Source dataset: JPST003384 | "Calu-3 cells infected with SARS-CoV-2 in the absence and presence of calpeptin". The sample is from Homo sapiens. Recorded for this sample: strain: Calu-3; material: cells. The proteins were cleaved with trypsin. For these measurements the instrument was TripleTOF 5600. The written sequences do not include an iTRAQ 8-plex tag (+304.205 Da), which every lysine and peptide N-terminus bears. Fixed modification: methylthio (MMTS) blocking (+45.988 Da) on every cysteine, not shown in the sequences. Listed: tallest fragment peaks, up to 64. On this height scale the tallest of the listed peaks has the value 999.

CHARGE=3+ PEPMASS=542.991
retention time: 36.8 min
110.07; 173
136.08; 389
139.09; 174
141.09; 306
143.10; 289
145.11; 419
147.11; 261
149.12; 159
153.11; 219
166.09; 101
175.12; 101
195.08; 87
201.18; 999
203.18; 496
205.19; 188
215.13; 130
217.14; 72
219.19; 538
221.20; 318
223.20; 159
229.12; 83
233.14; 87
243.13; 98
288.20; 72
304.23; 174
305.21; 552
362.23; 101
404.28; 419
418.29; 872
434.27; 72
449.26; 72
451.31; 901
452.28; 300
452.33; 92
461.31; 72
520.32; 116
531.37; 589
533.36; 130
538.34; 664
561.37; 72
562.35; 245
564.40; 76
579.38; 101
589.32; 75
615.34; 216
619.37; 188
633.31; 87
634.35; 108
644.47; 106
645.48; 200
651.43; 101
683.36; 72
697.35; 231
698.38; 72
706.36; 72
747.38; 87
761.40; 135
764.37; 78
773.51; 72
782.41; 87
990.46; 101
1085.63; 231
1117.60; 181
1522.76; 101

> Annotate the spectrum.
451.31 y1 +K, 579.38 y2 +Q, 418.29 b1 +L, 531.37 b2 +I, 644.47 b3 +L, 773.51 b4 +E, 562.35 y2-NH3, 305.21 tag ion

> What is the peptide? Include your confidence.
* LILEQM[+15.9949]QK - near certain

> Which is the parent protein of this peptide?
Stress-induced-phosphoprotein 1 (STIP1, P31948), residues 506 to 513.

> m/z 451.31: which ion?
The ion y1 gives the peak at m/z 451.31; it corresponds to the last residue (K), charge 1+.